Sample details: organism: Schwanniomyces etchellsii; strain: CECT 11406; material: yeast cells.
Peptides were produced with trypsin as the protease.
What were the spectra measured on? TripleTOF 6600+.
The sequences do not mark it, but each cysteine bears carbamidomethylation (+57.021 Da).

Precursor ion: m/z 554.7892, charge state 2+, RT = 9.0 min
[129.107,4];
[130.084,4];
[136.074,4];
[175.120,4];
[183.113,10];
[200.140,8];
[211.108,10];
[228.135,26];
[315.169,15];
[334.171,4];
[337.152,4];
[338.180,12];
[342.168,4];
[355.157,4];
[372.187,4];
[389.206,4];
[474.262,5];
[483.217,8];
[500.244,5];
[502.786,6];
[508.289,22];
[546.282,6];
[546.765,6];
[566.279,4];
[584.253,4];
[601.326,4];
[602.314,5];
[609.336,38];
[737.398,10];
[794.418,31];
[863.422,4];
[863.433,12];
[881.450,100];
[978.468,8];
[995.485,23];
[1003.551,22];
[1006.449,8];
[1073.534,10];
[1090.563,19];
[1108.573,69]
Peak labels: 881.450 y8; 1108.573 prec; 609.336 y5; 794.418 y7; 228.135 b2; 995.485 y9; 508.289 y4; 315.169 b3; 338.180 y2; 863.433 y8-H2O; 211.108 b2-NH3; 737.398 y6; 200.140 a2; 483.217 b5-NH3; 978.468 y9-NH3; 546.282 prec-NH3++; 500.244 b5; 136.074 immonium Y; 175.120 y1; 355.157 b4-NH3; 372.187 b4; 389.206 y7-NH3++
Call: LNSGQTGIYR
Certainty: near certain, 99%
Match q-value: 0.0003; Measured neutral mass: 1107.564 Da; Order not fixed by the main ion series: G7-I8